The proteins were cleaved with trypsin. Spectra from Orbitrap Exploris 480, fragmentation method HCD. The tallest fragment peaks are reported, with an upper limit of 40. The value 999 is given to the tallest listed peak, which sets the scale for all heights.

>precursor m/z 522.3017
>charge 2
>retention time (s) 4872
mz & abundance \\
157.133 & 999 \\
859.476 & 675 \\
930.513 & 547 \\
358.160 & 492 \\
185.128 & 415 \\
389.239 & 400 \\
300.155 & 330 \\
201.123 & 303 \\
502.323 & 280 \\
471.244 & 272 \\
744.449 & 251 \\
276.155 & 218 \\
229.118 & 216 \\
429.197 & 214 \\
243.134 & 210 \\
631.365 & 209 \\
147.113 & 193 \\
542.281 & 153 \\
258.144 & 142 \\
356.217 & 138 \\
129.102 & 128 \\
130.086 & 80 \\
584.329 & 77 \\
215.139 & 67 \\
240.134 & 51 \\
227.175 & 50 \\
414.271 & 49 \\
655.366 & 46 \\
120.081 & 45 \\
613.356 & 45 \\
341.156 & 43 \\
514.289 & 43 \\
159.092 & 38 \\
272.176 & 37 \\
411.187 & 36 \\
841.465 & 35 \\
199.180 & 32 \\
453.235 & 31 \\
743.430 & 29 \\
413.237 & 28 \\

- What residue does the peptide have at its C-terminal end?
  It is lysine (K).

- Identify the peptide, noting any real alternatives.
  LADLEILEK 0.95

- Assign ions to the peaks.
  147.113: y(1)
276.155: y(2)
389.239: y(3)
502.323: y(4)
631.365: y(5)
744.449: y(6)
859.476: y(7)
930.513: y(8)
185.128: b(2)
300.155: b(3)
413.237: b(4)
542.281: b(5)
655.366: b(6)
129.102: y(1)-H2O
130.086: y(1)-NH3
258.144: y(2)-H2O
613.356: y(5)-H2O
841.465: y(7)-H2O
157.133: a(2)
514.289: a(5)
199.180: internal-IL-CO
201.123: internal-DL-CO
215.139: internal-LE-CO
227.175: internal-IL
229.118: internal-DL
243.134: internal-LE
356.217: internal-LEI
358.160: internal-DLE
429.197: internal-ADLE
471.244: internal-DLEI

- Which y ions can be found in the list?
  y1, y2, y3, y4, y5, y6, y7 and y8.

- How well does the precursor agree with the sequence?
  By calculation the m/z is 522.3028, which means an error of -2.1 ppm.

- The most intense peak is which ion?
  m/z 157.133: a(2), the first 2 residues (LA), charge 1+, minus CO.